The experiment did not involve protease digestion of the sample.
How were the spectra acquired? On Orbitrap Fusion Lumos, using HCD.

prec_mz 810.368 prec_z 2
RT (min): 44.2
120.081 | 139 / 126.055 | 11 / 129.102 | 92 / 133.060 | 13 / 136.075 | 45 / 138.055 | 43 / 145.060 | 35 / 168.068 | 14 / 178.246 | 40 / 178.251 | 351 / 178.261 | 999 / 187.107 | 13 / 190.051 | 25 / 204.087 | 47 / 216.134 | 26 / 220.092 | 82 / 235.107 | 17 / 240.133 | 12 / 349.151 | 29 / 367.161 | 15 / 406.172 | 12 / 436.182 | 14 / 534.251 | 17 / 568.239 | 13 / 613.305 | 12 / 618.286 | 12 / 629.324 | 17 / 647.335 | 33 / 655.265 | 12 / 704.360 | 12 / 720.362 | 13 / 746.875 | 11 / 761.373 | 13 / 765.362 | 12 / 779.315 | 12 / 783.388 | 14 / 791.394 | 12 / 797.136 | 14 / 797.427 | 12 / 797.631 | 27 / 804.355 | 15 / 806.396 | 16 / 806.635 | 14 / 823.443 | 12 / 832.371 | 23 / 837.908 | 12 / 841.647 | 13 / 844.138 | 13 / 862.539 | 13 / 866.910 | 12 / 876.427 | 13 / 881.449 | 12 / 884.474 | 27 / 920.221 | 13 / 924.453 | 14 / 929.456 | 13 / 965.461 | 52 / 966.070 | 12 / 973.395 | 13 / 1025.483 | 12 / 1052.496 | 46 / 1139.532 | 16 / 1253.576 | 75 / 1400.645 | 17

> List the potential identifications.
{"SSSKGSLGGGFSSGGFSGG": "very high"}

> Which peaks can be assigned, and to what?
120.081 -> Imm-F; 133.060 -> y2; 220.092 -> y3; 349.151 -> y4-H2O; 367.161 -> y4; 406.172 -> y5-H2O; 534.251 -> b6; 568.239 -> y7; 618.286 -> b15-H2O^2; 629.324 -> b7-H2O; 647.335 -> b7; 655.265 -> y8; 704.360 -> b8; 761.373 -> b9; 965.461 -> b11; 973.395 -> y12; 1052.496 -> b12; 1139.532 -> b13; 1253.576 -> b15; 1400.645 -> b16

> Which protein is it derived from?
Keratin, type I cytoskeletal 10 (KRT10, P13645), residues 37 to 55.

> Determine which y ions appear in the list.
y2, y3, y4, y7, y8 and y12.